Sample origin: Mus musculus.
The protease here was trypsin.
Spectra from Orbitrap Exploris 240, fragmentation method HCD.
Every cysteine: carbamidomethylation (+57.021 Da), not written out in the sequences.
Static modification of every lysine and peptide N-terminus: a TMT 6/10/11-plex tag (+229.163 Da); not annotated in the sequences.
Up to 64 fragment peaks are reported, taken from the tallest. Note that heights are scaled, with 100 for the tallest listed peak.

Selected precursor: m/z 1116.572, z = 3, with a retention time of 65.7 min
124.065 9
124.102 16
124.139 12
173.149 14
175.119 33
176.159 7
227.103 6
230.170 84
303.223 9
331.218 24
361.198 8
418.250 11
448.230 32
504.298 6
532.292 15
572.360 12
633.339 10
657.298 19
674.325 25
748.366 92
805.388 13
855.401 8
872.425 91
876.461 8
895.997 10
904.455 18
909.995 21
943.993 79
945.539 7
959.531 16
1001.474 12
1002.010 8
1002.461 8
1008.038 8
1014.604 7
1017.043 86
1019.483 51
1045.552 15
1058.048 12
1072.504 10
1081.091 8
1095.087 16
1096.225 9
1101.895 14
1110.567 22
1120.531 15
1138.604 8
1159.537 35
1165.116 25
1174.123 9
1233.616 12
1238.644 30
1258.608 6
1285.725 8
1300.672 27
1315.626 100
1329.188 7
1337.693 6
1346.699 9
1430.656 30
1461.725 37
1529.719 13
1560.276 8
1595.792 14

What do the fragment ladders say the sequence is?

The precursor m/z of 1116.572 at charge 3+ translates to a neutral mass of 3346.694 Da.

Start at 19.018 (water plus a proton) and follow the y series from the C-terminus:
y1 175.119: +156.101 = R
y2 361.198: +186.079 = W
y3 448.230: +87.032 = S
y5 674.325: +226.095 = maybe E + P; order not shown
y7 872.425: +198.100 = maybe P + T; order not shown
y8 1001.474: +129.049 = E
y9 1072.504: +71.030 = A
y10 1159.537: +87.033 = S
y11 1258.608: +99.071 = V
y12 1315.626: +57.018 = G
y13 1430.656: +115.030 = D
y14 1529.719: +99.063 = V
End of the y ladder to MH+: 1817.98 = an unresolved gap

b ladder, read from the N-terminal end, beginning with a proton (1.007):
b1 331.218: +330.211 = T with the terminal +229.16
b2 418.250: +87.032 = S
b3 532.292: +114.042 = N
b4 633.339: +101.047 = T
b5 748.366: +115.027 = a mass that would fit D
b6 805.388: +57.022 = G
b7 904.455: +99.067 = V
b8 1019.483: +115.028 = D
b9 1120.531: +101.048 = T
b10 1233.616: +113.085 = L/I
b11 1346.699: +113.083 = L/I
b12 1461.725: +115.026 = D

Between the cleavages of b 1461.725 and y 1529.719, by the precursor mass: 357.26 = K(+229.16)

Combined: TSNT[gap 115.027]GVDTLLDKVDGVSAE[gap 198.100][gap 226.095]SWR. These steps give only the mass of each gap. Read L as L or I.

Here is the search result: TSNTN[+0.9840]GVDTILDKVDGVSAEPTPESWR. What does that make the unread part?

115.027 = N[+0.9840] (calculated 115.027)
198.100 = PT (calculated 198.100)
226.095 = PE (calculated 226.095)
The whole peptide comes to 3346.693 Da, against 3346.694 measured.

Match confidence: very strong
Interpreted peaks: 175.119 = y1, 361.198 = y2, 448.230 = y3, 674.325 = y5, 872.425 = y7, 1001.474 = y8, 1072.504 = y9, 1159.537 = y10, 1258.608 = y11, 1315.626 = y12, 1430.656 = y13, 1529.719 = y14, 943.993 = y15(2+), 1058.048 = y17(2+), 1165.116 = y19(2+), 1300.672 = y22(2+), 331.218 = b1, 418.250 = b2, 532.292 = b3, 633.339 = b4, 748.366 = b5, 805.388 = b6, 904.455 = b7, 1019.483 = b8, 1120.531 = b9, 1233.616 = b10, 1346.699 = b11, 1461.725 = b12, 909.995 = b13(2+), 959.531 = b14(2+), 1017.043 = b15(2+), 1045.552 = b16(2+), 1095.087 = b17(2+), 1138.604 = b18(2+), 1174.123 = b19(2+), 1238.644 = b20(2+), 1337.693 = b22(2+), 657.298 = y5-17, 855.401 = y7-17, 1002.461 = b8-17, 1008.038 = b15-18(2+), 1329.188 = b22-17(2+), 303.223 = a1, 504.298 = a3, 876.461 = a7, 1110.567 = prec-18(3+), 227.103 = int(EP), 572.360 = int(DKV), 230.170 = cleaved tag